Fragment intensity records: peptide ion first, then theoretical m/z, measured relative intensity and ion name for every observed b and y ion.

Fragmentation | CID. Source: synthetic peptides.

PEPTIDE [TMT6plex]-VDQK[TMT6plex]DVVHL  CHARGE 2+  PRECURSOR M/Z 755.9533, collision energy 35
(269.1608, 90) y2
(329.2386, 40) b1
(368.2292, 20) y3
(444.2656, 250) b2
(465.2946, 10) b4 2+
(467.2976, 70) y4
(522.8081, 420) b5 2+
(572.3242, 210) b3
(582.3246, 30) y5
(591.8376, 10) y8 2+
(621.8765, 650) b7 2+
(690.4060, 1000) b8 2+
(929.5820, 30) b4
(939.5825, 20) y6
(1044.6090, 220) b5
(1067.6411, 140) y7
(1143.6774, 110) b6
(1182.6680, 60) y8
(1242.7458, 250) b7

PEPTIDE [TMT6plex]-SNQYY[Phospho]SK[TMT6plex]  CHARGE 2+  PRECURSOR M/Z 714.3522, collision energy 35
(317.2022, 30) b1
(376.2757, 120) y1
(431.2452, 60) b2
(463.3078, 40) y2
(556.2548, 10) y6 2+
(559.3038, 100) b3
(706.3374, 1000) y3
(722.3671, 20) b4
(869.4008, 60) y4
(965.3967, 20) b5
(1052.4287, 30) b6
(1111.5022, 40) y6

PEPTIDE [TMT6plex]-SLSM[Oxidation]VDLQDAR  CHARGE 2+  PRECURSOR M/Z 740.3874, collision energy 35
(246.1561, 490) y2
(301.6665, 30) y5 2+
(317.2022, 60) b1
(359.1799, 20) y6 2+
(361.1830, 40) y3
(430.2863, 100) b2
(489.2416, 70) y4
(517.3184, 50) b3
(525.7479, 10) y9 2+
(582.2899, 20) y10 2+
(602.3256, 1000) y5
(664.3537, 50) b4
(717.3526, 170) y6
(763.4221, 60) b5
(816.4210, 40) y7
(878.4491, 660) b6
(963.4564, 40) y8
(991.5331, 110) b7
(1050.4884, 80) y9
(1119.5917, 50) b8
(1163.5725, 30) y10
(1234.6187, 610) b9
(1305.6558, 90) b10

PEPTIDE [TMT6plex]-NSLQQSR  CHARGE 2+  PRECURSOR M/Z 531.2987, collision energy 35
(175.1190, 210) y1
(262.1510, 80) y2
(316.1797, 100) y5 2+
(344.2131, 230) b1
(390.2096, 180) y3
(431.2452, 360) b2
(518.2681, 90) y4
(544.3292, 560) b3
(631.3522, 150) y5
(672.3878, 1000) b4
(718.3842, 420) y6
(800.4464, 530) b5
(887.4784, 400) b6

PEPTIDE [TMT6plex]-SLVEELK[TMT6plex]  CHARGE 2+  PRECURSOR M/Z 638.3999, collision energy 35
(317.2022, 500) b1
(376.2757, 610) y1
(430.2863, 750) b2
(480.3024, 20) y6 2+
(489.3598, 930) y2
(529.3547, 830) b3
(618.4024, 730) y3
(658.3973, 670) b4
(747.4450, 1000) y4
(787.4399, 830) b5
(846.5134, 730) y5
(900.5240, 390) b6
(959.5975, 400) y6

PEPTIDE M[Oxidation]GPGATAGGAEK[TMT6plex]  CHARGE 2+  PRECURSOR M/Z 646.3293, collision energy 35
(205.0641, 10) b2
(302.1169, 20) b3
(359.1384, 60) b4
(376.2757, 250) y1
(430.1755, 230) b5
(467.2638, 70) y8 2+
(495.7745, 20) y9 2+
(505.3183, 250) y2
(531.2231, 180) b6
(544.3009, 970) y10 2+
(572.8116, 130) y11 2+
(576.3555, 110) y3
(602.2603, 250) b7
(633.3769, 260) y4
(659.2817, 10) b8
(690.3984, 1000) y5
(716.3032, 30) b9
(761.4355, 570) y6
(787.3403, 40) b10
(862.4832, 740) y7
(916.3829, 110) b11
(933.5203, 100) y8
(990.5417, 30) y9
(1087.5945, 30) y10
(1144.6160, 20) y11

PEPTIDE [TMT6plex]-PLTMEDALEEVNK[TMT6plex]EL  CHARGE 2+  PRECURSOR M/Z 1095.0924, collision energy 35
(440.3070, 124) b2
(541.3547, 247) b3
(545.3031, 22) y7 2+
(601.8452, 56) y8 2+
(618.4024, 79) y3
(637.3637, 67) y9 2+
(672.3952, 135) b4
(732.4453, 191) y4
(759.3984, 124) y11 2+
(801.4378, 315) b5
(824.9187, 67) y12 2+
(831.5137, 292) y5
(875.4426, 180) y13 2+
(916.4647, 1000) b6
(931.9846, 67) y14 2+
(960.5563, 393) y6
(965.0238, 573) b13 2+
(987.5018, 416) b7
(1029.5450, 348) b14 2+
(1100.5859, 79) b8
(1202.6830, 157) y8
(1229.6285, 124) b9
(1273.7201, 506) y9
(1358.6711, 202) b10
(1388.7471, 214) y10
(1457.7395, 157) b11
(1517.7897, 90) y11
(1571.7825, 79) b12
(1648.8301, 124) y12
(1749.8778, 79) y13

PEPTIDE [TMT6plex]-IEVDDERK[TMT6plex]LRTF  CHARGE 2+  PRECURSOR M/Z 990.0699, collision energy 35
(343.2543, 40) b1
(472.2969, 100) b2
(525.3427, 40) y6 2+
(536.3191, 10) y4
(543.7851, 20) b7 2+
(571.3653, 40) b3
(589.8640, 50) y7 2+
(647.3774, 80) y8 2+
(686.3922, 410) b4
(754.4252, 1000) y10 2+
(778.9561, 20) b9 2+
(801.4192, 530) b5
(818.9464, 30) y11 2+
(857.0066, 130) b10 2+
(893.5770, 110) y5
(907.5305, 150) b11 2+
(930.4617, 110) b6
(1049.6781, 80) y6
(1086.5629, 20) b7
(1178.7207, 330) y7
(1293.7477, 170) y8

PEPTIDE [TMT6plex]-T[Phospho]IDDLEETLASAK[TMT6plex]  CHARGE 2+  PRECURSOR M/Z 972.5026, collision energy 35
(376.2757, 381) y1
(410.2605, 16) y6 2+
(411.1842, 159) b1
(447.3128, 159) y2
(474.7818, 32) y7 2+
(524.2683, 32) b2
(534.3448, 445) y3
(605.3820, 445) y4
(639.2952, 476) b3
(653.3586, 32) y10 2+
(718.4661, 254) y5
(754.3221, 603) b4
(819.5137, 413) y6
(867.4062, 254) b5
(948.5563, 397) y7
(996.4489, 206) b6
(1077.5989, 317) y8
(1125.4915, 159) b7
(1190.6830, 1000) y9
(1226.5391, 32) b8
(1305.7100, 794) y10
(1339.6232, 79) b9
(1410.6603, 206) b10
(1420.7368, 317) y11
(1497.6923, 32) b11
(1533.8209, 381) y12
(1568.7294, 48) b12

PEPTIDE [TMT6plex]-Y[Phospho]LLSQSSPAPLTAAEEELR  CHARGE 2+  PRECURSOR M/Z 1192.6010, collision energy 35
(417.2456, 50) y3
(473.1999, 210) b1
(546.2882, 120) y4
(586.2839, 140) b2
(648.8433, 30) y12 2+
(675.3308, 110) y5
(699.3680, 360) b3
(746.3679, 180) y6
(786.4000, 60) b4
(799.9047, 40) y15 2+
(817.4050, 190) y7
(843.4207, 30) y16 2+
(914.4586, 280) b5
(918.4527, 220) y8
(956.5048, 20) y18 2+
(1001.4906, 80) b6
(1031.5367, 60) y9
(1088.5227, 100) b7
(1128.5895, 1000) y10
(1199.6266, 60) y11
(1256.6125, 430) b9
(1296.6794, 730) y12
(1353.6653, 30) b10
(1383.7114, 280) y13
(1466.7494, 90) b11
(1470.7434, 260) y14
(1598.8020, 90) y15
(1638.8341, 40) b13
(1685.8341, 210) y16
(1709.8712, 50) b14
(1798.9181, 60) y17
(1838.9138, 30) b15
(1912.0022, 70) y18
(1967.9564, 30) b16

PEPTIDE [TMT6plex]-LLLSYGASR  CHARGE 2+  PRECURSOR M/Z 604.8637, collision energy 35
(175.1190, 60) y1
(262.1510, 20) y2
(333.1881, 20) y3
(343.2543, 660) b1
(390.2096, 90) y4
(456.3383, 590) b2
(553.2729, 160) y5
(569.4224, 510) b3
(640.3049, 490) y6
(656.4544, 380) b4
(753.3890, 660) y7
(819.5178, 150) b5
(866.4730, 1000) y8
(876.5392, 340) b6
(947.5764, 380) b7
(1034.6084, 280) b8

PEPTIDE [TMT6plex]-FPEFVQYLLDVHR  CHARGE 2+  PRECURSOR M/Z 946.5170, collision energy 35
(376.7243, 90) y6 2+
(377.2386, 313) b1
(411.2463, 299) y3
(474.2914, 30) b2
(526.2732, 75) y4
(603.3340, 313) b3
(639.3573, 60) y5
(750.4024, 209) b4
(752.4413, 104) y6
(758.4014, 90) y12 2+
(849.4708, 164) b5
(859.4612, 75) b12 2+
(915.5047, 373) y7
(977.5294, 149) b6
(1043.5632, 149) y8
(1140.5928, 90) b7
(1142.6317, 134) y9
(1253.6768, 104) b8
(1289.7001, 209) y10
(1366.7609, 75) b9
(1418.7427, 30) y11
(1481.7878, 403) b10
(1515.7954, 1000) y12
(1580.8562, 75) b11
(1717.9152, 90) b12

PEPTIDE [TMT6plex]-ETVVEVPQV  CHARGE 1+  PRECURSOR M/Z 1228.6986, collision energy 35
(460.2605, 20) b2
(559.3289, 50) b3
(658.3973, 90) b4
(787.4399, 440) b5
(886.5083, 1000) b6
(983.5611, 10) b7
(1111.6196, 60) b8

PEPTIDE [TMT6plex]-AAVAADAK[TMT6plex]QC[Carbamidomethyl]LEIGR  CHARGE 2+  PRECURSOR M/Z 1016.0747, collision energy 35
(301.2073, 50) b1
(345.2245, 90) y3
(372.2444, 200) b2
(471.3128, 230) b3
(474.2671, 40) y4
(542.3500, 180) b4
(578.8582, 20) b8 2+
(587.3511, 60) y5
(613.3871, 110) b5
(616.8528, 20) y8 2+
(642.8875, 20) b9 2+
(652.3713, 540) y9 2+
(709.8848, 40) y10 2+
(722.9028, 20) b10 2+
(728.4140, 790) b6
(745.4034, 40) y11 2+
(747.3818, 100) y6
(779.4448, 40) b11 2+
(780.9219, 60) y12 2+
(799.4511, 60) b7
(830.4561, 120) y13 2+
(843.9661, 170) b12 2+
(865.9747, 80) y14 2+
(875.4404, 140) y7
(900.5081, 110) b13 2+
(929.0189, 100) b14 2+
(1156.7090, 100) b8
(1232.6982, 80) y8
(1284.7676, 80) b9
(1303.7354, 1000) y9
(1418.7623, 190) y10
(1489.7994, 170) y11
(1557.8823, 60) b11
(1560.8365, 270) y12
(1659.9049, 80) y13
(1686.9249, 220) b12
(1730.9420, 130) y14
(1800.0090, 60) b13
(1857.0304, 80) b14